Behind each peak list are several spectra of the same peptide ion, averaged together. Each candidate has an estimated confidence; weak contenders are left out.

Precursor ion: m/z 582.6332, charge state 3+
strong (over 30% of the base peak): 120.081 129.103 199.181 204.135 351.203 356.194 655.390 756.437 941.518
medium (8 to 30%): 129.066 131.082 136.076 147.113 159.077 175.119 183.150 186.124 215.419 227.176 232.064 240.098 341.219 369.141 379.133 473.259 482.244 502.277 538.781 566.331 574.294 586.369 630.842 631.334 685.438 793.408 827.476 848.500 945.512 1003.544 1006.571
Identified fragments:
y1: 175.119
b2-H2O: 240.098
b3-H2O: 369.141
y9++: 473.259
y10++: 538.781
y11++: 574.294
y12++: 630.842
y12++ isotope: 631.334
y9: 945.512
Putative peptide: EQEVLAMGADKVVNSR
Reliability: 90%
PTMs: none; Monoisotopic mass: 1744.8778 Da; Protein: Aldehyde reductase Ahr (ahr, P27250); Organism: Escherichia coli; Order not fixed by the main ion series: E1-V4, G8-S15

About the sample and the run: Species of origin: Escherichia coli. Spectra were acquired by HCD fragmentation.